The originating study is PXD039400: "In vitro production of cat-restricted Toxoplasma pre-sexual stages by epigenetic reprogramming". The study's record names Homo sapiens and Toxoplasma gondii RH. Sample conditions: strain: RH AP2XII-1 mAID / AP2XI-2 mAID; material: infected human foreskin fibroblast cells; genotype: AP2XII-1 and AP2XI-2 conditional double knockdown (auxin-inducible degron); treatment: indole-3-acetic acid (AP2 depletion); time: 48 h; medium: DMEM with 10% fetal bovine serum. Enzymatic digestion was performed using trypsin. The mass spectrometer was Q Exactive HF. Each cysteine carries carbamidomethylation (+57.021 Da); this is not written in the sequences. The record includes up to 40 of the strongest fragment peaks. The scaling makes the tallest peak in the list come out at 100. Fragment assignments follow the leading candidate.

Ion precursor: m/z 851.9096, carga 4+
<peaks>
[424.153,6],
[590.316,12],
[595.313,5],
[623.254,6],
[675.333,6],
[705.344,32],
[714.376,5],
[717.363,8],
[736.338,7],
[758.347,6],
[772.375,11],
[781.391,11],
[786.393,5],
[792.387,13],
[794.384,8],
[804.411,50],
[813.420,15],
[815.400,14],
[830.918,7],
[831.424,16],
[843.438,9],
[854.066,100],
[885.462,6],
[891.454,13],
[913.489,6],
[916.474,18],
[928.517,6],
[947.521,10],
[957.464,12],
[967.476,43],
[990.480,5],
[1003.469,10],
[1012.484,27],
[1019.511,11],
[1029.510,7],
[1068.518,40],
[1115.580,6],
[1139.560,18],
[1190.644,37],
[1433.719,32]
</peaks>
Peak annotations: 590.32 -> y5, 705.34 -> y6 +D, 804.41 -> y7 +V, 967.48 -> y8 +Y, 1068.52 -> y9 +T, 1139.56 -> y10 +A, 424.15 -> b3 +M[+15.9949]EF, 623.25 -> b5 +QA, 736.34 -> b6 +I, 1012.48 -> b18 2+, 786.39 -> y7-H2O, 1003.47 -> b18-H2O 2+
Proposed sequence: M[+15.9949]EFQAIDKDNDGKVSLSELEATYVDSLDQK, probability 0.90
Molecular formula: C145H230N36O56S | Calculated mass: 3403.5977 Da | Explained intensity: 39% | Backbone bonds with an ion: 10 of 29 | Taxon: Toxoplasma gondii | Residues whose order the peaks leave open: M1-F3, Q4-A5, D7-E18, L19-E20, S26-K30